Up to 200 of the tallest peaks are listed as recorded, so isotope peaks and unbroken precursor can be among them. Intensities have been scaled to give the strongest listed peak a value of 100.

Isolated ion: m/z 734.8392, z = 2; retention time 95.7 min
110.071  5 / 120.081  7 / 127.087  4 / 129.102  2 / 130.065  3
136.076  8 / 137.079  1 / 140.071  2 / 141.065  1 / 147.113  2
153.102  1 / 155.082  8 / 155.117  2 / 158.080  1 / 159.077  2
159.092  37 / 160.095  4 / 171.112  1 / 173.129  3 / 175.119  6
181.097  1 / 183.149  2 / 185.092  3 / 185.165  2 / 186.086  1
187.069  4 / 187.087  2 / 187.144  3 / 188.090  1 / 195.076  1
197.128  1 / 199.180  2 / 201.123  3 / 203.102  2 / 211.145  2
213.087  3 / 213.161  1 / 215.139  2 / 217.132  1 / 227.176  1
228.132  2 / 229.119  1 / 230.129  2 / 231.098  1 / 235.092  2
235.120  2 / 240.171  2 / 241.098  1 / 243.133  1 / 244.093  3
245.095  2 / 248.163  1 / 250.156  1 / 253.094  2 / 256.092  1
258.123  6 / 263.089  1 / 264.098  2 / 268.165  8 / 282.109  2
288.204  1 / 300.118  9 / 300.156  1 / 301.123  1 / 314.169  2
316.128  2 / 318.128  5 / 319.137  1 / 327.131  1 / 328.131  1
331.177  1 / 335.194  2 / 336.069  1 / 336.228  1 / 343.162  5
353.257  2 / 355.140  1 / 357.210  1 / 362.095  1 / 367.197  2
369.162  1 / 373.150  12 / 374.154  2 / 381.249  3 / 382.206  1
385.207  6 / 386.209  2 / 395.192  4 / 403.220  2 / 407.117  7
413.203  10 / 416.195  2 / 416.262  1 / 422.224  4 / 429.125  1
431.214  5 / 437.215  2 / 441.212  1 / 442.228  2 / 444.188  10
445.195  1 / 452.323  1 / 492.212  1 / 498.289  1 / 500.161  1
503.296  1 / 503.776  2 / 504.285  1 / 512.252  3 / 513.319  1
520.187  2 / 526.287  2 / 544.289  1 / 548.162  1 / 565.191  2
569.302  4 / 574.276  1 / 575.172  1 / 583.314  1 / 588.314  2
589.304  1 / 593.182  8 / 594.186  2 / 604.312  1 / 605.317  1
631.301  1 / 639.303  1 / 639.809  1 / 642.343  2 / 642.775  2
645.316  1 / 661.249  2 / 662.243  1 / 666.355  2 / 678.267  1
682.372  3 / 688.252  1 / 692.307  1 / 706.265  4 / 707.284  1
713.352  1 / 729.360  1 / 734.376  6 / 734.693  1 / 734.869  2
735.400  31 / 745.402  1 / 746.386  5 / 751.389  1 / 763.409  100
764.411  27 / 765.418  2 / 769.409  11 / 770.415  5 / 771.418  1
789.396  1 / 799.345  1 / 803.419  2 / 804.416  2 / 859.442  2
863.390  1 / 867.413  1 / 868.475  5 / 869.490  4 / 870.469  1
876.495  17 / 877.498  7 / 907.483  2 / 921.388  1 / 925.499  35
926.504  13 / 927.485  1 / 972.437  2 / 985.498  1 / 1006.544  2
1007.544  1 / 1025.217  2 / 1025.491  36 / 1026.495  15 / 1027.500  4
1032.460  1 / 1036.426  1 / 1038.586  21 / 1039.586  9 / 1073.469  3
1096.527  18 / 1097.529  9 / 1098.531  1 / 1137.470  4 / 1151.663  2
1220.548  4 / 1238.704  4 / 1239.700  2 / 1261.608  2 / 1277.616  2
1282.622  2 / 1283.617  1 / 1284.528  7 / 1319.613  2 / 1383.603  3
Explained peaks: y(1) = 175.12, y(2) = 288.20, y(3) = 416.26, y(4) = 503.30, y(5) = 666.36, y(6) = 763.41, y(6)(2+) = 382.21, y(7) = 876.50, y(8) = 1025.49, y(9) = 1096.53, y(10) = 1282.62, b(2) = 187.07, b(3) = 373.15, b(4) = 444.19, b(5) = 593.18, b(6) = 706.27, y(6)-H2O = 745.40, y(6)-NH3 = 746.39, b(3)-H2O = 355.14, b(5)-H2O = 575.17, b(6)-H2O = 688.25, a(2) = 159.08, a(4) = 416.20, a(5) = 565.19, internal IP-CO = 183.15, internal IP = 211.15, internal WA-CO = 230.13, internal C(+45.99)I-CO = 235.09, internal WA = 258.12, internal C(+45.99)I = 263.09, internal EW = 316.13, internal WAC(+45.99) = 407.12, imm(Y) = 136.08, imm(W) = 159.09, imm(Y) isotope = 137.08, imm(W) isotope = 160.10, b(3) isotope = 374.15, b(4) isotope = 445.20, b(5) isotope = 594.19, y(6) isotope = 764.41, y(6) 2nd isotope = 765.42, y(7) isotope = 877.50, y(8) isotope = 1026.50, y(8) 2nd isotope = 1027.50, y(9) isotope = 1097.53, y(9) 2nd isotope = 1098.53, y(10) isotope = 1283.62
What it could be:
  GEWAC(+45.99)IPYSQLR (near certain, 99%)
Chemical formula: C65H97N17O18S2; Share of listed intensity explained: 47%; Bond coverage: 10 of 11; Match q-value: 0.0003; Protein: Fibronectin (Fn1, A0A096P6L8); Residues: 504-515; Organism: Rattus norvegicus; Observed mass: 1467.664 Da; Order taken from the database: G1-E2

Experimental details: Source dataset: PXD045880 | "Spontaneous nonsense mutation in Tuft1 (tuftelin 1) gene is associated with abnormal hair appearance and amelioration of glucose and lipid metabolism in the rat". The sample was taken from Rattus norvegicus. Sample details: strain: BXH6 recombinant inbred; material: liver; genotype: Tuft1 nonsense mutant. enzyme=trypsin. How were the spectra acquired? On Orbitrap Exploris 480, using HCD.